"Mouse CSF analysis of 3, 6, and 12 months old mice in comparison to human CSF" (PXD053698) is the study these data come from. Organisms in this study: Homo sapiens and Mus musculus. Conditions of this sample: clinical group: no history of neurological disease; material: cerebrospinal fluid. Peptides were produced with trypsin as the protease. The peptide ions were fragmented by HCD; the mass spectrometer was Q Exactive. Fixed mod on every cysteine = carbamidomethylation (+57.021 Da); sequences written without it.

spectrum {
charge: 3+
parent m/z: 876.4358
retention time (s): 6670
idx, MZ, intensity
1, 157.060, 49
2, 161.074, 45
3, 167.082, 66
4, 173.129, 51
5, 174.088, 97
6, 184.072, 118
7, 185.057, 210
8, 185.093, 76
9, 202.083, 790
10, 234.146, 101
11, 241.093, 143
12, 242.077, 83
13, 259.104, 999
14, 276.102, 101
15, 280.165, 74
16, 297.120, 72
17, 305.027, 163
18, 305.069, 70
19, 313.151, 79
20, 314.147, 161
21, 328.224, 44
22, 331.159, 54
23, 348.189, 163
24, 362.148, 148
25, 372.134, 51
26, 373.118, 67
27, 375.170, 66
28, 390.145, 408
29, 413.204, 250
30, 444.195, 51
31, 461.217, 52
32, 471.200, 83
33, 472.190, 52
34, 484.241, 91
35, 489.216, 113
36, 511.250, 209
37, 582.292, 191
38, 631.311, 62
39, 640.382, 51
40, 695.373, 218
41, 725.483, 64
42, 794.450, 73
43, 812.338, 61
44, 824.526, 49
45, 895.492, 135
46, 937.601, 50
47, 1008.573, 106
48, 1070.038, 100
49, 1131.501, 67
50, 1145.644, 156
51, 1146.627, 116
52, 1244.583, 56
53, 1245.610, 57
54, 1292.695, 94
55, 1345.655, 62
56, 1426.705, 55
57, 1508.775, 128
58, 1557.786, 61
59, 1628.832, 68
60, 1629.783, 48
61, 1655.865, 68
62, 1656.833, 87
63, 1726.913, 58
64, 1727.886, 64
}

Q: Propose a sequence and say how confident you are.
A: NSGMVPSLDAFSEFHLTVLAYNSK
Probability: 99%
Not ruled out: none

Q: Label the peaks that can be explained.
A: 167.08 = PS-H2O internal, 174.09 = a2, 184.07 = b2-H2O, 185.06 = b2-NH3, 185.09 = PS internal, 202.08 = b2, 234.15 = y2, 241.09 = b3-H2O, 242.08 = b3-NH3, 259.10 = b3, 276.10 = SGM internal, 331.16 = y3-NH3, 348.19 = y3, 362.15 = a4, 372.13 = b4-H2O, 373.12 = b4-NH3, 375.17 = SGMV internal, 390.15 = b4, 413.20 = PSLD internal, 461.22 = a5, 471.20 = b5-H2O, 472.19 = b5-NH3, 484.24 = PSLDA internal, 489.22 = b5, 511.25 = y4, 582.29 = y5, 631.31 = PSLDAF internal, 695.37 = y6, 794.45 = y7, 895.49 = y8, 1008.57 = y9, 1070.04 = y19++, 1145.64 = y10, 1292.70 = y11, 1508.78 = y13, 1655.87 = y14, 1726.91 = y15

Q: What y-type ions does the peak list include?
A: y2, y3, y4, y5, y6, y7, y8, y9, y10, y11, y13, y14, y15 and y19.

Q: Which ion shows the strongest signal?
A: The annotation at m/z 259.104 is b3, which stands for the first 3 residues (NSG), charge 1+.

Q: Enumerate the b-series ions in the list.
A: b2, b3, b4 and b5.

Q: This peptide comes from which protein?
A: Neural cell adhesion molecule L1-like protein (CHL1, O00533, Homo sapiens), residues 875 to 898.